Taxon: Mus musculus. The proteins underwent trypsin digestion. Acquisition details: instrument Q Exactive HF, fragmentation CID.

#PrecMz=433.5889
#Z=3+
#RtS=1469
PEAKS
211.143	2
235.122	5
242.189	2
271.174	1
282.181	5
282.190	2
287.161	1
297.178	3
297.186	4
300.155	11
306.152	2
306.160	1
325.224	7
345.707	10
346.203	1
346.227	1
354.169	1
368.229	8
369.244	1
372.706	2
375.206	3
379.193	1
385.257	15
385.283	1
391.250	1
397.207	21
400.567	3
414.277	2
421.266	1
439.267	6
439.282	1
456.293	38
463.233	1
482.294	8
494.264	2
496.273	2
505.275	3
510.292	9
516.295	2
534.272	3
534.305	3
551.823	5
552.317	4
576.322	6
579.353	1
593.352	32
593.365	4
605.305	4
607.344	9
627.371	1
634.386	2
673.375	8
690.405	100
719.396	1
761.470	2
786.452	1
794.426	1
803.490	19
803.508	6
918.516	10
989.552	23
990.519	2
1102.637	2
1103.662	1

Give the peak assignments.
385.257: y3
456.293: y4
593.352: y5
297.178: y5^2
690.405: y6
345.707: y6^2
803.490: y7
918.516: y8
989.552: y9
1102.637: y10
551.823: y10^2
400.567: y11^3
496.273: b5
271.174: y2-17
368.229: y3-17
439.267: y4-17
576.322: y5-17
673.375: y6-17
211.143: PL internal
282.181: PLA internal
300.155: LAD internal
397.207: PLAD internal
463.233: DIPH internal
510.292: PLADI internal
516.295: PHAPI internal
607.344: PLADIP internal

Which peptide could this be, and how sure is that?
VPLADIPHAPIR
Reliability: 99%
Also possible: none